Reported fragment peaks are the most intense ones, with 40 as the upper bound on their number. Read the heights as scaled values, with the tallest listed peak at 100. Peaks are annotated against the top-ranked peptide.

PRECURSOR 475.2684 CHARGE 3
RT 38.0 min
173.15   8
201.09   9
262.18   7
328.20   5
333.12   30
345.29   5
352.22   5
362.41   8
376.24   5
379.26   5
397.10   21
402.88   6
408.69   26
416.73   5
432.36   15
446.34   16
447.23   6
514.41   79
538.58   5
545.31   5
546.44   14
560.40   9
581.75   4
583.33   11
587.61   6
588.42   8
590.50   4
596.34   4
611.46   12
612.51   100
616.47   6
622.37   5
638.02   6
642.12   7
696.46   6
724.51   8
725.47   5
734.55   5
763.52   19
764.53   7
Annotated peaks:
| m/z | ion |
|---|---|
| 262.18 | y2 +SR |
| 333.12 | y3 +A |
| 432.36 | y4 +V |
| 560.40 | y5 +Q |
| 514.41 | y10 2+ |
| 612.51 | y12 2+ +PV |
| 201.09 | b2 +SL |
| 397.10 | b4 +PV |
| 622.37 | b7 +PGA |
| 546.44 | b11 2+ |
| 379.26 | b4-H2O |
| 173.15 | a2 |
Peptide candidates:
1. SLPVPGALEQVASR 0.99
Modified residues: none; Calculated monoisotopic mass: 1422.7831 Da; Precursor error: +0.2 ppm; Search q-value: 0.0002; Observed mass: 1422.783 Da; Order taken from the database: S1-L2, P3-V4, P5-A7, L8-E9, S13-R14

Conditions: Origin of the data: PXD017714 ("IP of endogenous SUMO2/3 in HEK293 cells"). Taxonomy: Homo sapiens. The sample: strain: HEK293 Flp-In T-REx; material: cells; genotype: tetracycline-inducible BirA*-glucocorticoid receptor (wild type GR); treatment: vehicle (ethanol); time: 2 h; temperature: 37 °C (no heat shock); extract: SUMO2/3 immunoprecipitation. The digesting enzyme was trypsin. Instrument: LTQ Orbitrap Elite (fragmentation by CID). The fragment scans are low resolution (about ±0.5 m/z).